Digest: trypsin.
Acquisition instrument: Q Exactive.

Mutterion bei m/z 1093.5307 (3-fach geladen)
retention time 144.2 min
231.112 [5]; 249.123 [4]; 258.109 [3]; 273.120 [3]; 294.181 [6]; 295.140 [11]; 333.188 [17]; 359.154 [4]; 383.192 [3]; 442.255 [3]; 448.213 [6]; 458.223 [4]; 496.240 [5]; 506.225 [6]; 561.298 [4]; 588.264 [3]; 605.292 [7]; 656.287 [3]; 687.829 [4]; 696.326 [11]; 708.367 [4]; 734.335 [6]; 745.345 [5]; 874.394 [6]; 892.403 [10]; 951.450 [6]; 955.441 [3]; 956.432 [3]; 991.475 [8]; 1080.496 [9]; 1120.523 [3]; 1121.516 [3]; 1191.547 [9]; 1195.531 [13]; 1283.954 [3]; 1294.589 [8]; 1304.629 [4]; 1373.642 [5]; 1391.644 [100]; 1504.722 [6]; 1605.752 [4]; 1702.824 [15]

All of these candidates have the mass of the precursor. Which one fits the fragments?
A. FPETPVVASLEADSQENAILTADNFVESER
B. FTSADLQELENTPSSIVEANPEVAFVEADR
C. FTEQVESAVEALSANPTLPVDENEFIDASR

Option C.

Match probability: 99%
Fragment annotation:
333.188 y3
1702.824 y15
1195.531 y10
696.326 y12(2+)
892.403 b8
1080.496 y9
1191.547 b11
991.475 b9
1294.589 y11
605.292 b5
734.335 b6
1504.722 y13
448.213 y4
506.225 b4
874.394 b8-18
951.450 y8
1373.642 b13-18
231.112 b2-18
249.123 b2
458.223 int. TEQV
561.298 y5
708.367 y6
359.154 int. TEQ
1304.629 b12
258.109 int. EQ
588.264 b5-17
1120.523 b10
273.120 int. SAN